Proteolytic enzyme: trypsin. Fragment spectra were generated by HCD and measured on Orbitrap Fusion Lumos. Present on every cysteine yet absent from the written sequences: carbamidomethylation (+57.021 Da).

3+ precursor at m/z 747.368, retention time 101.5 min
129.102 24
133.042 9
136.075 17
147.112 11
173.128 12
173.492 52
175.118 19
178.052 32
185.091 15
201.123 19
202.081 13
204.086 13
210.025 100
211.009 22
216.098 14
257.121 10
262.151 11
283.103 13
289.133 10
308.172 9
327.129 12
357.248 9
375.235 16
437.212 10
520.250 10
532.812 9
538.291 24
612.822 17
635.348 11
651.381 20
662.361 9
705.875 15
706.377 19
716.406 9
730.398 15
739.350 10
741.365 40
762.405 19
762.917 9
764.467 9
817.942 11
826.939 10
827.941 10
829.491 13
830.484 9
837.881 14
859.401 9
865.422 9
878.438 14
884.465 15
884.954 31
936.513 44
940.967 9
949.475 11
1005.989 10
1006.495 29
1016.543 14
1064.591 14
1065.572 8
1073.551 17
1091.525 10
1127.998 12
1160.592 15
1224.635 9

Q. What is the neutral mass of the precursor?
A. Computed: 2239.082 Da. Method: (m/z − 1.00728) × 3.

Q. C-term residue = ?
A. Arginine, symbol R.

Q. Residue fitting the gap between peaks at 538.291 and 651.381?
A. It works out to 113.090, which fits leucine or isoleucine (L/I) (residue mass 113.084).

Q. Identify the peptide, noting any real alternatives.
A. QTNEDELSVCKGDIIYVTR
How sure: 0.99

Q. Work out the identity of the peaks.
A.
ion	m/z
imm(C(cam))	133.042
imm(Y)	136.075
y1	175.118
b3-NH3	327.129
y3	375.235
y9²⁺	532.812
y4	538.291
y10²⁺	612.822
y5	651.381
y11²⁺	662.361
y12²⁺	705.875
y12²⁺ isotope	706.377
precursor-H2O³⁺	741.365
y13²⁺	762.405
y6	764.467
y14-H2O²⁺	817.942
y14²⁺	826.939
y15²⁺	884.465
y8	936.513
y17²⁺	1005.989
y9	1064.591
y10	1224.635